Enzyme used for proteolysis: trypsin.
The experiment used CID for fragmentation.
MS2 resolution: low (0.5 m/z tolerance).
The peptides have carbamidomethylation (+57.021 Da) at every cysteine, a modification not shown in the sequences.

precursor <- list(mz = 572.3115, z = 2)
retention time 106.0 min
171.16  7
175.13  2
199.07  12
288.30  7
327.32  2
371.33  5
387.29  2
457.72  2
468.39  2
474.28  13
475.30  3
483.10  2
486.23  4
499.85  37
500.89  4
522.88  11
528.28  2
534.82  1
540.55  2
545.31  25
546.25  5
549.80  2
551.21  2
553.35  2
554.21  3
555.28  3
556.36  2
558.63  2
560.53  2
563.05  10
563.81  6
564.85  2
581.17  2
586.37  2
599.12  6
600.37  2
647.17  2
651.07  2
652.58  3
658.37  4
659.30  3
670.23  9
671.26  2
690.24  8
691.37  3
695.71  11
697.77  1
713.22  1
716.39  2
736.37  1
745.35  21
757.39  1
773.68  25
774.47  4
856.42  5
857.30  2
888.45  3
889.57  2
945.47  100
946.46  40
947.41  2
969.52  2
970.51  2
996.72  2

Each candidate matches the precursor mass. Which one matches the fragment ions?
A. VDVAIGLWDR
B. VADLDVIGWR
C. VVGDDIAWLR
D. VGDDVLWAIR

Which one? C, VVGDDIAWLR. Matched ions (b and y): 4 for A, 5 for B, 17 for C and 11 for D.

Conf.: very high
What each peak is:
945.47: y8+
946.46: y8+ isotope
545.31: y4+
474.28: y3+
199.07: b2+
522.88: y9++
563.05: p-H2O++
670.23: b7+
288.30: y2+
171.16: a2+
546.25: y4+ isotope
371.33: b4+
856.42: b8+
658.37: y5+
486.23: b5+
888.45: y7+
475.30: y3+ isotope
969.52: b9+
671.26: b7+ isotope
175.13: y1+
857.30: b8+ isotope
889.57: y7+ isotope